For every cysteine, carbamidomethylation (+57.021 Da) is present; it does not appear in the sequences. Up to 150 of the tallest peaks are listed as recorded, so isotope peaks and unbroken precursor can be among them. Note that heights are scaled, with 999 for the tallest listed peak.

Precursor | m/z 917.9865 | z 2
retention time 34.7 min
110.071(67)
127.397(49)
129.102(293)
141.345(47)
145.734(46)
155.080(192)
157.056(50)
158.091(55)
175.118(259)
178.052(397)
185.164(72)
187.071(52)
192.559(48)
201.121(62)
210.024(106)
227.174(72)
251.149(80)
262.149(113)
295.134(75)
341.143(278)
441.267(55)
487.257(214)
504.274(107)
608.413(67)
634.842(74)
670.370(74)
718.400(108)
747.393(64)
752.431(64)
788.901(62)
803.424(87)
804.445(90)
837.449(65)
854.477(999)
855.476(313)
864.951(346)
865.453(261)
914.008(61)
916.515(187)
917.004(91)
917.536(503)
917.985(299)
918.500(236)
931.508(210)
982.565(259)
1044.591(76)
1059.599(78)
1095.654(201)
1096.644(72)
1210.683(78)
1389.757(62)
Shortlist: {"VENGPGADIKPGNNLALR": 0.90}
Modified residues: none | Calculated mass: 1833.9697 Da | Explained intensity: 38% | Backbone bonds with an ion: 6 of 17 | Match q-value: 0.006 | Measured neutral mass: 1833.958 Da
Annotated peaks:
158.091  y1-NH3+
175.118  y1+
201.121  a2+
341.143  PGAD internal
718.400  y14++
837.449  y8-NH3+
854.477  y8+
855.476  y8+ isotope
917.985  parent++
982.565  y9+
1095.654  y10+
1210.683  y11+

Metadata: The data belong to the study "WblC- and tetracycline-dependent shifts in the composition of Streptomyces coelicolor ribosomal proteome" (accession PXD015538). Species of origin: Streptomyces coelicolor A3(2). Digestion: trypsin. The spectra come from Q Exactive, and fragmentation was by HCD.